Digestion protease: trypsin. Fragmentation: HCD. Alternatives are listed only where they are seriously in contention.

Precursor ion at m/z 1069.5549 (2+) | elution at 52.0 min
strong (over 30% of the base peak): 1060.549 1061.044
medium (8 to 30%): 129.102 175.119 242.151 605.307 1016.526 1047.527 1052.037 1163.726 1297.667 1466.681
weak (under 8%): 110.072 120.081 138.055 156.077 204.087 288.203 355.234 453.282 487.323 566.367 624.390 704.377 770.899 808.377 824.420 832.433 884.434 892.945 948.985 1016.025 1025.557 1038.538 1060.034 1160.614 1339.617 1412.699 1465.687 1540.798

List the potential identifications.
QLIQDKDHLSQQVGMLER
Match probability: 0.99
Not ruled out: none found

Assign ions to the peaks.
  110.072 imm. H
  175.119 y1
  242.151 b2
  355.234 b3
  605.307 y5
  704.377 y6
  770.899 y13^2
  824.420 b7-NH3
  832.433 y7
  948.985 y16^2
  1047.527 y9
  1060.549 precursor-H2O^2
  1061.044 precursor-NH3^2
  1160.614 y10
  1297.667 y11
  1412.699 y12
  1540.798 y13

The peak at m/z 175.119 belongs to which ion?
mz=175.119; ion=y1; description=the last residue (R), charge 1+